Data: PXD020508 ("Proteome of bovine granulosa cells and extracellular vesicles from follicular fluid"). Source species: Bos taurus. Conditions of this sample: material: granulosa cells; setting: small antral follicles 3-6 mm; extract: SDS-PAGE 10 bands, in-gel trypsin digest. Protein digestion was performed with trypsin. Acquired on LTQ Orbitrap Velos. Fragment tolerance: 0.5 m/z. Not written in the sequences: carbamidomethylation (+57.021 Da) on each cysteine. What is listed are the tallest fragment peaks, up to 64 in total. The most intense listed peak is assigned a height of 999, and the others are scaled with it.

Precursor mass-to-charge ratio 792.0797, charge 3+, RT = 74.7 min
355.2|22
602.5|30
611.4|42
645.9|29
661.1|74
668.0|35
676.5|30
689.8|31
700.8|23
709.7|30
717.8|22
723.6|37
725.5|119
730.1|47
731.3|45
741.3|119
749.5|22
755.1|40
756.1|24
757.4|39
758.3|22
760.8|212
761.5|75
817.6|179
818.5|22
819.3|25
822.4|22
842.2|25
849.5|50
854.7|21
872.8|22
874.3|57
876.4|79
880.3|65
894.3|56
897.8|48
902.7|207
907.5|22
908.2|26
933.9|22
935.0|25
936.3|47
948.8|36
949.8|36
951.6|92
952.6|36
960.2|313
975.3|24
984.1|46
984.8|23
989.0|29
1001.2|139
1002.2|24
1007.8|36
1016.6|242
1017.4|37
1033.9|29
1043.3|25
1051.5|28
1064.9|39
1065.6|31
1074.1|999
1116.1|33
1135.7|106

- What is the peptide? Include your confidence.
  NLDLDGIIAEVKAQYEEIANR
Assignment confidence: 0.99

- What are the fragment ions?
  725.5 y12++, 731.3 y6, 741.3 b7, 760.8 y13++, 817.6 y14++, 876.4 y7-H2O, 894.3 y7, 902.7 y16++, 951.6 b17++, 960.2 y17++, 1016.6 y18++, 1074.1 y19++

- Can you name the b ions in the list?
  b7 and b17.

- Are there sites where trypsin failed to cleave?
  It contains 1, located after K12.

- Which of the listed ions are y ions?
  y6, y7, y12, y13, y14, y16, y17, y18 and y19.